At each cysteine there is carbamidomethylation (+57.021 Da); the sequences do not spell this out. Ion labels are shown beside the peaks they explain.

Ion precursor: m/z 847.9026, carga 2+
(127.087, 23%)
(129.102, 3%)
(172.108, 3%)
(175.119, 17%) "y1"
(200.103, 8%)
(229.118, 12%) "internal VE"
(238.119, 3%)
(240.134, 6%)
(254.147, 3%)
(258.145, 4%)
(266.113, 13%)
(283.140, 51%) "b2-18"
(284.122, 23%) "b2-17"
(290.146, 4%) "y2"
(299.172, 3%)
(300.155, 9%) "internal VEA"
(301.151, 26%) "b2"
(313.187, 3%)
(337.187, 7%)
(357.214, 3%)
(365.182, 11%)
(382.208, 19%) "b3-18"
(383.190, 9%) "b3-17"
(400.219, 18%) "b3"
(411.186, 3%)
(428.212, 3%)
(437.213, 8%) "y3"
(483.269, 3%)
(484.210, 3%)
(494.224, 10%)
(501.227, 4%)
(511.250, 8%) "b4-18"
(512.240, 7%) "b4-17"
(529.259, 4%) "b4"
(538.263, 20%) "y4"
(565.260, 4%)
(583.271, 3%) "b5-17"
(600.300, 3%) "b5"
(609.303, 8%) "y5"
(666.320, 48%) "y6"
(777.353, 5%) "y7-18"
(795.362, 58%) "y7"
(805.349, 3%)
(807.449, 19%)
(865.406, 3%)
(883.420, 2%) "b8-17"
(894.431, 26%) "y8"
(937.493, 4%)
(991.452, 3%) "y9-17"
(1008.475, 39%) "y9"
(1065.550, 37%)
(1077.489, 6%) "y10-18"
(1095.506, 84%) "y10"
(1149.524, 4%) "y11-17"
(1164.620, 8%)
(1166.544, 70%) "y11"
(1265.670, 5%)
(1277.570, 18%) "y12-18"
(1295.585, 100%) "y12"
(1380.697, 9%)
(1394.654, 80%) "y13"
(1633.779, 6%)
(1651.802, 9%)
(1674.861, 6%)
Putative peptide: EK[Carbamyl]VEASNVEGATFDR - 90%
Monoisotopic mass: 1693.7907 Da; Share of listed intensity explained: 77%; Bond coverage: 13 of 14; Protein: Universal stress protein (ALP65_03397, A0A069Q7U2); Residues: 75-89; Observed mass: 1693.791 Da

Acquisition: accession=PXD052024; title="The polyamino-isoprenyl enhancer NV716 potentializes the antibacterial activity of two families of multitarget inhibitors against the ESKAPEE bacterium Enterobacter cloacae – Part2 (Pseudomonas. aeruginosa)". Sample species: Pseudomonas aeruginosa BWHPSA046. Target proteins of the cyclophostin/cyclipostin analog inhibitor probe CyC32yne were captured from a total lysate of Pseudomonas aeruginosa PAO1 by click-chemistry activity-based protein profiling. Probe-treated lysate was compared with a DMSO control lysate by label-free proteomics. The peptides result from digestion with trypsin. The mass spectrometer was Q Exactive Plus. Multiply charged fragments may be listed at their singly charged m/z, since the data were charge-deconvoluted.